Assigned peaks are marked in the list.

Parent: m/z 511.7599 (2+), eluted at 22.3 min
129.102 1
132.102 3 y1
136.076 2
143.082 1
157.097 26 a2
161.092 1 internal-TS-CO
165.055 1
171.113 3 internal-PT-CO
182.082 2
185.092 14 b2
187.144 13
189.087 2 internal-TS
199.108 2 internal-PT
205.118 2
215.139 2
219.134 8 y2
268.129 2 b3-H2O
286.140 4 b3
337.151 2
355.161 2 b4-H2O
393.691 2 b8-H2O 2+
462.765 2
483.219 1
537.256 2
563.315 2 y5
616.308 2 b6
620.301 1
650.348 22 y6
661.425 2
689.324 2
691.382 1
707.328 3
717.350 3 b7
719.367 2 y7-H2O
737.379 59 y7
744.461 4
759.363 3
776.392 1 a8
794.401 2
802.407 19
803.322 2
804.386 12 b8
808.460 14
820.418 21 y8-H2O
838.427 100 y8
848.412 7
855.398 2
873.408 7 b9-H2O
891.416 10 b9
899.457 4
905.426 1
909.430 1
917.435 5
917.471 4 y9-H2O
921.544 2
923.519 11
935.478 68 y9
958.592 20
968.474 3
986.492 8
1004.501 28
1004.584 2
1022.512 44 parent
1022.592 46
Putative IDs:
1) SPTSSRTSSL - 99%
PTMs: none
Theoretical neutral mass: 1021.5040 Da
Precursor error: +1.2 ppm
Share of listed intensity explained: 65%
Bond coverage: 9 of 9
From protein: Cadherin EGF LAG seven-pass G-type receptor 1 (CELSR1, Q9NYQ6)
Position in protein: 2960-2969
Organism: Homo sapiens
Observed mass: 1021.505 Da
Residues whose order the peaks leave open: none

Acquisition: Sample: Homo sapiens. Sample conditions: material: primary tumor tissue (colon); clinical group: colorectal adenocarcinoma; extract: HLA class I peptides (W6/32 immunoprecipitation). Protease treatment was omitted before the peptides were measured. For these measurements the instrument was Orbitrap Ascend.